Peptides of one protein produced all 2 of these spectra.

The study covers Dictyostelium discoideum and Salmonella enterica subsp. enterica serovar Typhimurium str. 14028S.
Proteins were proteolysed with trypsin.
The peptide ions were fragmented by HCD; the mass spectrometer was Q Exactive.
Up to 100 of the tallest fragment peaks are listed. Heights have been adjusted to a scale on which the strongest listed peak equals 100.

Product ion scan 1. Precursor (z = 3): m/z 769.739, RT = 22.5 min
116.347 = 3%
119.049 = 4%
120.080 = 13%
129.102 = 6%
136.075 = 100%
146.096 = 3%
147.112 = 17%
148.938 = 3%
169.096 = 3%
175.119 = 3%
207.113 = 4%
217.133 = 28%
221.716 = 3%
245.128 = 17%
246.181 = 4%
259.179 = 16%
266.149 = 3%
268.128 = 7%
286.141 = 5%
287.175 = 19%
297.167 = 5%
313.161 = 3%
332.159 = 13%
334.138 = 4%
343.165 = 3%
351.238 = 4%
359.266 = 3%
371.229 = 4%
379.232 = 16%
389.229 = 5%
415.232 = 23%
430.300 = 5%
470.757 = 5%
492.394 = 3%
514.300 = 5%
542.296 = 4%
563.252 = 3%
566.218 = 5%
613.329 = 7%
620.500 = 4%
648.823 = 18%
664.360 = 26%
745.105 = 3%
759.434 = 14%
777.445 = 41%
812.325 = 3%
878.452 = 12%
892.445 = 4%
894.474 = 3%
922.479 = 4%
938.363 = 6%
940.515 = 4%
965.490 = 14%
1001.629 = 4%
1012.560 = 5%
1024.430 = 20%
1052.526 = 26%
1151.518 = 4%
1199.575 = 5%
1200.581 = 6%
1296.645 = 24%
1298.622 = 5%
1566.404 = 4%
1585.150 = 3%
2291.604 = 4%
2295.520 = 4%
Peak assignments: 147.112 [y1 +K] | 246.181 [y2 +V] | 359.266 [y3 +I] | 430.300 [y4 +A] | 878.452 [y8] | 965.490 [y9 +S] | 1052.526 [y10 +S] | 1199.575 [y11 +F] | 1296.645 [y12 +P] | 648.823 [y12++] | 286.141 [b3 +PTS] | 664.360 [b7] | 777.445 [b8 +L] | 940.515 [b9 +Y] | 129.102 [y1-H2O] | 268.128 [b3-H2O] | 759.434 [b8-H2O] | 169.096 [PA internal] | 217.133 [PF-CO internal] | 245.128 [PF internal] | 266.149 [PPA internal] | 332.159 [YAP internal] | 334.138 [GEF internal] | 379.232 [IPPA internal] | 542.296 [PPALY internal] | 613.329 [PPALYA internal] | 120.080 [imm F] | 136.075 [imm Y] | 1200.581 [y11 M+1]
Top hit: PTSIPPALYAPFSSGEFDAIVK - 90%

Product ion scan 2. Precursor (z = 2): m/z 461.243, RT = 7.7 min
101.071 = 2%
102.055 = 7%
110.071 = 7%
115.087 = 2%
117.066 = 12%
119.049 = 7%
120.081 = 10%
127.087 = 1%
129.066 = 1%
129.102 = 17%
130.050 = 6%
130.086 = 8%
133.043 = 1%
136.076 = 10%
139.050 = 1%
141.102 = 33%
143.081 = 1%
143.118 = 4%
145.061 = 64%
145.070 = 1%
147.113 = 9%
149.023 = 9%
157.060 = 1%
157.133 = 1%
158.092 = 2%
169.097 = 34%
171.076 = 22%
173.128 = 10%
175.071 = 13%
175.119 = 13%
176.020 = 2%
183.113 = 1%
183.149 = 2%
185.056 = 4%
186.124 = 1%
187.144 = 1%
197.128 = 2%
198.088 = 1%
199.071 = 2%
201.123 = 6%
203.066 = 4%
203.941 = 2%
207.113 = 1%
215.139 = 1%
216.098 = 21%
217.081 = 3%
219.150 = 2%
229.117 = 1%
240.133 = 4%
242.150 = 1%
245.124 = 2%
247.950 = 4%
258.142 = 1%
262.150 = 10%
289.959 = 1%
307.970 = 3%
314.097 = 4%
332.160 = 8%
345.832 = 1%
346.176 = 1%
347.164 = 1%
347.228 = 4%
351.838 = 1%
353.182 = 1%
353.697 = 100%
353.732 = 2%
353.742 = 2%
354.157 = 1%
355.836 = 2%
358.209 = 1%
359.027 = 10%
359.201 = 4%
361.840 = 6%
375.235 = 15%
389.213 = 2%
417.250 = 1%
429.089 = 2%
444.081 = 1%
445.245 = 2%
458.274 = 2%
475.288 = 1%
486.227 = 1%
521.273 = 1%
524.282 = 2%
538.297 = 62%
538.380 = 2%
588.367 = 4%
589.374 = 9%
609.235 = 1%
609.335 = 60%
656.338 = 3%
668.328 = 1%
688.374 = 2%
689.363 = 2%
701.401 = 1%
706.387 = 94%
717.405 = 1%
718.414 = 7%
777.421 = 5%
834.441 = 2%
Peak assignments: 175.119 [y1 +R] | 262.150 [y2 +S] | 375.235 [y3 +L] | 538.297 [y4 +Y] | 609.335 [y5 +A] | 706.387 [y6 +P] | 353.697 [y6++] | 777.421 [y7 +A] | 389.213 [y7++] | 834.441 [y8 +G] | 145.061 [b2 +SG] | 216.098 [b3 +A] | 158.092 [y1-NH3] | 245.124 [y2-NH3] | 358.209 [y3-NH3] | 521.273 [y4-NH3] | 688.374 [y6-H2O] | 689.363 [y6-NH3] | 198.088 [b3-H2O] | 117.066 [a2] | 101.071 [GA-CO internal] | 129.066 [GA internal] | 141.102 [AP-CO internal] | 169.097 [AP internal] | 173.128 [LS-CO internal] | 183.113 [LS-H2O internal] | 201.123 [LS internal] | 240.133 [APA internal] | 332.160 [PAY internal] | 445.245 [PAYL internal] | 136.076 [imm Y]
Top hit: SGAPAYLSR - 99%

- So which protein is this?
  Lysosome membrane protein 2-B (lmpB, Q9BKJ9, Dictyostelium discoideum).

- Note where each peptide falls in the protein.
  PTSIPPALYAPFSSGEFDAIVK (405-426), SGAPAYLSR (613-621).

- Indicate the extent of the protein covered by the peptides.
  Coverage: 31 of 755 residues, 4%.